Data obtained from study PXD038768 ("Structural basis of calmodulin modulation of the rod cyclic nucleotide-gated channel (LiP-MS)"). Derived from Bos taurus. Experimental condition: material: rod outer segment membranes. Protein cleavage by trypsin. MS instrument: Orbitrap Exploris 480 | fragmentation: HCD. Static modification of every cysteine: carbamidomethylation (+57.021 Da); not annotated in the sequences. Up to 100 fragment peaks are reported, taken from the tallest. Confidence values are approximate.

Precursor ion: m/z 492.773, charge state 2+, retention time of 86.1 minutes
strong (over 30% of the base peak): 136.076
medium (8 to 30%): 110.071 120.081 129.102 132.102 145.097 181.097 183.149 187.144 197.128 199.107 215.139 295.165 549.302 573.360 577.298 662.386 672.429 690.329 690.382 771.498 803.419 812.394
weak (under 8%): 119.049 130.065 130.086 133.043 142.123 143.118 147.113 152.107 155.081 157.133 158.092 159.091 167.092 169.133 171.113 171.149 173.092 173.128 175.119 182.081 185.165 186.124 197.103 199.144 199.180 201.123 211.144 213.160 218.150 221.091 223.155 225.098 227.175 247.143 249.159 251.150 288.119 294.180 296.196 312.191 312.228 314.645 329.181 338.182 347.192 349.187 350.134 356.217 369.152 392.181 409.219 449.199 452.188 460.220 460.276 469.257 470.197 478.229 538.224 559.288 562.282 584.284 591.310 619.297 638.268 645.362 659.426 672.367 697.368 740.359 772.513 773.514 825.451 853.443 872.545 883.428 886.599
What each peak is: 132.10 = y1 | 295.17 = y2 | 186.12 = b2 | 349.19 = b3 | 478.23 = b4 | 577.30 = b5 | 690.38 = b6 | 853.44 = b7 | 460.22 = b4-H2O | 559.29 = b5-H2O | 672.37 = b6-H2O | 549.30 = a5 | 662.39 = a6 | 825.45 = a7 | 350.13 = internal-GYE | 392.18 = internal-YEV | 136.08 = Imm-Y
Possible sequences:
* KGYEVIYL	0.99
Formula: C48H73N9O13
Monoisotopic mass: 983.5328 Da
Cleavages seen: 6 of 7
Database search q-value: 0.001
Protein: Endoplasmin (HSP90B1, Q95M18)
Organism: Bos taurus
Measured neutral mass: 983.531 Da
Order not fixed by the main ion series: K1-G2